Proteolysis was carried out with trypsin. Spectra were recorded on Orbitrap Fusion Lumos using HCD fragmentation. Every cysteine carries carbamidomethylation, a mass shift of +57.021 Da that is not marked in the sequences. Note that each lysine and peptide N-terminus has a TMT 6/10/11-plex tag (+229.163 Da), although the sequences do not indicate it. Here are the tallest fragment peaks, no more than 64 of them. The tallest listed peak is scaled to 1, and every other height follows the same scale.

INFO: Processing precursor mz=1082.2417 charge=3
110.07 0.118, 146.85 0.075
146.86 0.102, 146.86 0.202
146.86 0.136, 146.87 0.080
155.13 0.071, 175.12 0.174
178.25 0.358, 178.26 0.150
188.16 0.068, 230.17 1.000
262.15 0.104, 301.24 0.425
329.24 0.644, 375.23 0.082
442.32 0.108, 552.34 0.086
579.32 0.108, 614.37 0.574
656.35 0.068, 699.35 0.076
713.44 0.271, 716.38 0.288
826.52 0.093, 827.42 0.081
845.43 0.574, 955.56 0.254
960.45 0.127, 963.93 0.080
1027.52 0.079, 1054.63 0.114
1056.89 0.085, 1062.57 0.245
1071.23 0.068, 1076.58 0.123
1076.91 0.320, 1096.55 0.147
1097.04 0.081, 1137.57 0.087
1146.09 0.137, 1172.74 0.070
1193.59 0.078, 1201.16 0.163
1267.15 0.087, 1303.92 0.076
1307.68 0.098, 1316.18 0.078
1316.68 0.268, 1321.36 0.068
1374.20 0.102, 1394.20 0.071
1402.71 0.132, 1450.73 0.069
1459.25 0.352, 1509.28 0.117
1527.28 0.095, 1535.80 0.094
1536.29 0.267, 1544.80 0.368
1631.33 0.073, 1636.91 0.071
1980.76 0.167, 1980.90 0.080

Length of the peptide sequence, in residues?
Residues: 24.

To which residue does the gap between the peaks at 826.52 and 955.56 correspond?
The residue mass of glutamate (E) is 129.04, which matches the gap of 129.04.

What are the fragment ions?
175.12  y1
262.15  y2
375.23  y3
579.32  y5
716.38  y6
845.43  y7
960.45  y8
1027.52  y15²⁺
1316.18  y20²⁺
329.24  b1
442.32  b2
614.37  b4
713.44  b5
826.52  b6
955.56  b7
1054.63  b8
1535.80  b23²⁺
699.35  y6-NH3
827.42  y7-H2O
1307.68  y20-NH3²⁺
301.24  a1
1076.58  parent-NH3³⁺
552.34  internal HGK
110.07  H immonium
230.17  tag ion
1076.91  parent-NH3³⁺ 13C
1536.29  b23²⁺ 13C

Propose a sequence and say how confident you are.
VLGDVIEVHGKHEERQDEHGFISR
Est. probability: 99%
Other contenders: none found